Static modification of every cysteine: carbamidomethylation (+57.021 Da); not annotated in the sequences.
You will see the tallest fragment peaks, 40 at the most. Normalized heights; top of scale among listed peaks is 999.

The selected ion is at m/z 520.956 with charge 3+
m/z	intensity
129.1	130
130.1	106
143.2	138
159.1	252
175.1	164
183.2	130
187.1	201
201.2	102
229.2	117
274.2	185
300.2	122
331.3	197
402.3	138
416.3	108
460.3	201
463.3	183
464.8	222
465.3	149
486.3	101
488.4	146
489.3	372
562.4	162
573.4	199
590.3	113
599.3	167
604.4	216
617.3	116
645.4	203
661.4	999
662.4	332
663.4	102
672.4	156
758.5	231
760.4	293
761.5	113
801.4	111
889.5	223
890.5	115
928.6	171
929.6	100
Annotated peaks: y1 +R 175.1 | y3 +IK 416.3 | y5 +ND 645.4 | y6 +L 758.5 | y8 +GI 928.6 | y8 2+ 464.8 | b8 2+ 402.3 | b11 2+ +LND 573.4 | b7-H2O 672.4 | y8 isotope 929.6
Peptide call: SGNNFLGILNDIKR
Probability: 90%
Modified residues: none
Monoisotopic mass: 1559.8420 Da
Species: Nitrosopumilus maritimus
Observed mass: 1559.846 Da
Stretches of unproven order: S1-L6, G7-I8, N10-D11, I12-K13

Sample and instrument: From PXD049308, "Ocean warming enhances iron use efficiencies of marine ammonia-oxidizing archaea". The sample derives from Nitrosopumilus maritimus SCM1. Sample conditions: strain: SCM1; material: whole cells; medium: trace metal clean medium with 1 mM ammonia. Protease for the digest: trypsin. Instrument used: Orbitrap Fusion. Low-resolution MS/MS; allow 0.5 m/z on fragment masses.